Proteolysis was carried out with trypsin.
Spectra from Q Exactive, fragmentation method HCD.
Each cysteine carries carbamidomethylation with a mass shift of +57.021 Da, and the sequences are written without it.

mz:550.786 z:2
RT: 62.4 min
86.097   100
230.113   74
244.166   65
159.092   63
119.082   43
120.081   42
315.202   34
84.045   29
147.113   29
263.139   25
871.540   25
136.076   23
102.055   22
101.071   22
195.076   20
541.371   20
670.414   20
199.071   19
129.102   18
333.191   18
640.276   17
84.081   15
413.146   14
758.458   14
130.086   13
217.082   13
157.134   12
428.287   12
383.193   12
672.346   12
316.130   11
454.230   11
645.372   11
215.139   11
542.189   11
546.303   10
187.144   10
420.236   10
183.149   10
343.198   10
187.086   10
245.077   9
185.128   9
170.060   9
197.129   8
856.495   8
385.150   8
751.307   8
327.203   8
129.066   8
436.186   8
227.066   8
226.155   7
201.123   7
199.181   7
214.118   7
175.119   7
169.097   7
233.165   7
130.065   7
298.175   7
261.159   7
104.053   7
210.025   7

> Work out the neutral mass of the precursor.
Applying (m/z − 1.00728) × 2 yields 1099.557 Da.

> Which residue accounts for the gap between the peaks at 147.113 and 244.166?
Gap: 97.053 | Match: proline (P) | Residue mass: 97.053

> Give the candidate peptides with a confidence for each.
EDWELLAPK (0.99)

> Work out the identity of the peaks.
84.045 -> imm(E-18); 84.081 -> imm(K-17); 86.097 -> imm(L/I); 102.055 -> a1; 129.102 -> y1-18; 130.086 -> y1-17; 147.113 -> y1; 157.134 -> internal LA-28; 159.092 -> imm(W); 169.097 -> internal AP; 185.128 -> internal LA; 217.082 -> a2; 226.155 -> y2-18; 227.066 -> b2-18; 244.166 -> y2; 245.077 -> b2; 298.175 -> y3-17; 315.202 -> y3; 316.130 -> internal WE; 413.146 -> b3-18; 420.236 -> y7-17^2; 428.287 -> y4; 541.371 -> y5; 542.189 -> b4-18; 670.414 -> y6; 856.495 -> y7
Probable second peptide in the scan: TQILVNVWK/2 at m/z 550.83, with 230.113 -> b2; 333.191 -> y2; 343.198 -> b3; 546.303 -> y4; 645.372 -> y5; 758.458 -> y6; 871.540 -> y7